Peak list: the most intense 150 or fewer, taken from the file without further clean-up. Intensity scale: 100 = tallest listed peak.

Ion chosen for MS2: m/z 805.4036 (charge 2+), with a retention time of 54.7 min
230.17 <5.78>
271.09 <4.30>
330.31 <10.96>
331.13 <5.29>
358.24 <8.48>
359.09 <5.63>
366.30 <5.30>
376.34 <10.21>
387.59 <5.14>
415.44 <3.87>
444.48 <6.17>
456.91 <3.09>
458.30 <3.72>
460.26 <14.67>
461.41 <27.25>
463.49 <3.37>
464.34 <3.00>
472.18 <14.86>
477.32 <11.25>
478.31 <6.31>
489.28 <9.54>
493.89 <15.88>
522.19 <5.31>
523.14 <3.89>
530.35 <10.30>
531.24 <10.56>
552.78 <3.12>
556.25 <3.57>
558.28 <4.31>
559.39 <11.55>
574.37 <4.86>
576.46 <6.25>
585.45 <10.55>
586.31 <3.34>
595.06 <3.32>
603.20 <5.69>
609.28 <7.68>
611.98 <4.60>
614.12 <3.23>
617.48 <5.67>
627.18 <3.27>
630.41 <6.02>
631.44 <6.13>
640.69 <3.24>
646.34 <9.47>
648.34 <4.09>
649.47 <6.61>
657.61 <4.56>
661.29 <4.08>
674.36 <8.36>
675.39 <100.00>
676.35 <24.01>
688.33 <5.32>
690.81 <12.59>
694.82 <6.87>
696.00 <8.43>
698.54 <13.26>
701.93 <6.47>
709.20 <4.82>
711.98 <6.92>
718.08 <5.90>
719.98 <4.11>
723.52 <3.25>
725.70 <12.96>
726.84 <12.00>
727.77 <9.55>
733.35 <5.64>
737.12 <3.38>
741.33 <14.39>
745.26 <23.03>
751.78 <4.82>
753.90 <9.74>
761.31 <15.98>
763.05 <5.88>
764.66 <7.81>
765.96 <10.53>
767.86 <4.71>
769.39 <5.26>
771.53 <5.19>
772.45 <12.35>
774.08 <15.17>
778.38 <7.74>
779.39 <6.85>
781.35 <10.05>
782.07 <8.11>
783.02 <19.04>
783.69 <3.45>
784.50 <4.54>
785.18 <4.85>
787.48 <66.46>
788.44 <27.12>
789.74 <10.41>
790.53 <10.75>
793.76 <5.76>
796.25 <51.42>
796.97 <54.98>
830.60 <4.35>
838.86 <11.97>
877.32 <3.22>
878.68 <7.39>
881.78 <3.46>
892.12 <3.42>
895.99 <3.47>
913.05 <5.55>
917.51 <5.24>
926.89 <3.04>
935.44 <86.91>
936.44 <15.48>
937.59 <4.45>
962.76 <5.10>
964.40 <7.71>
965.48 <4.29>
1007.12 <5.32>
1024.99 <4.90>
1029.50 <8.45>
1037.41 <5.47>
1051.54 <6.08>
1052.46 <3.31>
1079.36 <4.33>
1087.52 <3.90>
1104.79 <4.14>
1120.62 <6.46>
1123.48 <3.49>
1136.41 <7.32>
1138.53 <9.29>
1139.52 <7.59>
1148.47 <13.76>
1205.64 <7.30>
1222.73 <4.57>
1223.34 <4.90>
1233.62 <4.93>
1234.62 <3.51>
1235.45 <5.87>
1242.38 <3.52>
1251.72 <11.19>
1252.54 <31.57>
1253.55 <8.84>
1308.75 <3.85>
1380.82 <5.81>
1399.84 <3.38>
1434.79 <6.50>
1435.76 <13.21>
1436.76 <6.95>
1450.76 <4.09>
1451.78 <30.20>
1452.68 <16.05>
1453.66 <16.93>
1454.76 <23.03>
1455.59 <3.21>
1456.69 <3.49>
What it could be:
1. (+229.16)-QNSSSSDSGGSIVR	confident
Formula: C60[13C]4H109N20[15N]O27
Calculated mass: 1608.7906 Da
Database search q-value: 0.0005
Species: Homo sapiens
Residues whose order the peaks leave open: S8-G10, S11-V13
Annotation:
- 675.39: y7
- 790.53: y8
- 964.40: y10
- 1051.54: y11
- 1138.53: y12
- 1252.54: y13
- 358.24: b1
- 472.18: b2
- 559.39: b3
- 646.34: b4
- 733.35: b5
- 935.44: b7
- 1136.41: b10
- 1435.76: b13
- 772.45: y8-H2O
- 1120.62: y12-H2O
- 917.51: b7-H2O
- 330.31: a1
- 531.24: y5 or a3
- 796.25: parent-H2O(2+)
- 676.35: y7 13C
- 936.44: b7 13C
- 965.48: y10 13C
- 1052.46: y11 13C
- 1139.52: y12 13C
- 1253.55: y13 13C
- 1436.76: b13 13C

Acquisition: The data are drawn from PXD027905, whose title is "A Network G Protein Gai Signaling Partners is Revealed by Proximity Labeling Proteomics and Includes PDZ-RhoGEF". This one is from Homo sapiens. Proteolysis: trypsin. The mass spectrometer used was Orbitrap Fusion, with CID as the fragmentation method. Fragment m/z values are accurate only to about 0.5.